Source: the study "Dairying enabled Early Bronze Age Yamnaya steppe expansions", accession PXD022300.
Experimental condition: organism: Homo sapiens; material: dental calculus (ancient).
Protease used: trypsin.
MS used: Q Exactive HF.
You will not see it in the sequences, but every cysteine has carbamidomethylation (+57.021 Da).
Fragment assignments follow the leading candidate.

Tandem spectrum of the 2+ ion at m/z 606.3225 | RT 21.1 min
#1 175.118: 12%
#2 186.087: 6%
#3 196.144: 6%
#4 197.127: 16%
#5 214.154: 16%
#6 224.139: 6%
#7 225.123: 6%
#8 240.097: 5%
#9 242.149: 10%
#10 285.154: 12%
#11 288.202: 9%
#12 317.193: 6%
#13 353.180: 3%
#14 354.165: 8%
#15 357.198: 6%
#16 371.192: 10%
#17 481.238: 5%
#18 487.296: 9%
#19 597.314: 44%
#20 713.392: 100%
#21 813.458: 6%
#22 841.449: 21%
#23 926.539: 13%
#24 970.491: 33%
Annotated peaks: y1 = 175.118, y3 = 317.193, y5 = 487.296, y7 = 713.392, y7^2+ = 357.198, y8 = 841.449, y9 = 970.491, b2 = 242.149, b3 = 371.192, b2-H2O = 224.139, b2-NH3 = 225.123, b3-H2O = 353.180, b3-NH3 = 354.165, b4-H2O = 481.238, a2 = 214.154, precursor-H2O^2+ = 597.314
Assignment: QLEQPEAVAAR (0.99)
Modifications: none; Chemical formula: C51H86N16O18; Calculated mass: 1210.6306 Da; Error: -0.1 ppm; Intensity explained: 80%; Cleavages seen: 6 of 10; Neutral mass: 1210.630 Da; Residues the ladder does not order: Q1-L2, P5-E6, A7-V8